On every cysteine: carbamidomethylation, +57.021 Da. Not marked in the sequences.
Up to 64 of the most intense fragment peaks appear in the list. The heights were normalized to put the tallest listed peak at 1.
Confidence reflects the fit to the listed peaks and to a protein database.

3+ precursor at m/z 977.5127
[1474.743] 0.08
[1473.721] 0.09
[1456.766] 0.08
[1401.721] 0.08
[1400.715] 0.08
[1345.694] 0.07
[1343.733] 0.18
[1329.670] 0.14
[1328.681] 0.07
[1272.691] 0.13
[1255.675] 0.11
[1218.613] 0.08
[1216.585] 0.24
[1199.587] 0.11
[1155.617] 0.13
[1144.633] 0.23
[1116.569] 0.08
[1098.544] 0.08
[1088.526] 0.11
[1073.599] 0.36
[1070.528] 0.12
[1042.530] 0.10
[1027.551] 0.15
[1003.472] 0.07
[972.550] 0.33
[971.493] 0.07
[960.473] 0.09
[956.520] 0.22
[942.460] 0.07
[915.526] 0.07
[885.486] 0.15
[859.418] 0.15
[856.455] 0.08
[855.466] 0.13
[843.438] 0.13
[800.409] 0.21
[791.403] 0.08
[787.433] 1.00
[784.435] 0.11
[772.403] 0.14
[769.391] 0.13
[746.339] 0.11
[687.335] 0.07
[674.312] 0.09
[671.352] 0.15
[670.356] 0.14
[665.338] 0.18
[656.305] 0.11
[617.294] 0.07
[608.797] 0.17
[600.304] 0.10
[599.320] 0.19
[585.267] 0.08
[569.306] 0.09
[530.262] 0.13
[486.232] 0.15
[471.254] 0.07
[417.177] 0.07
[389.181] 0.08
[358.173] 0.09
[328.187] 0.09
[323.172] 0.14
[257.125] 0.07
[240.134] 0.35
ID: ASVPDGFLSELTQQLAQATGKPPQYIAV picked at isotope +1, 90%
Formula: C132H209N33O42
Explained intensity: 53%
Bond coverage: 10 of 27
Taxon: Homo sapiens
Order not fixed by the main ion series: A1-F7, L8-E10, L11-Q14, P22-V28
Fragment matches:
240.134 → b3-H2O
257.125 → int QQ
323.172 → int PPQ
358.173 → int TQQ
389.181 → int PQY
417.177 → int PDGF
471.254 → int LTQQ
486.232 → int PPQY
530.262 → int PDGFL
599.320 → int PPQYI
617.294 → int PDGFLS
656.305 → b7-H2O
670.356 → int PPQYIA
674.312 → b7
769.391 → b8-H2O
784.435 → y15-NH3^2
787.433 → y7
915.526 → y8
972.550 → y9
1003.472 → b10
1073.599 → y10
1098.544 → b11-H2O
1144.633 → y11
1199.587 → b12-H2O
1255.675 → y12-NH3
1272.691 → y12
1343.733 → y13
1473.721 → b14

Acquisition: Biological source: Homo sapiens. The sample: material: lung tissue; clinical group: lung adenocarcinoma tumor; method: nanoLC-MS/MS, Q Exactive Plus, data-dependent, label-free. Fragmented by HCD.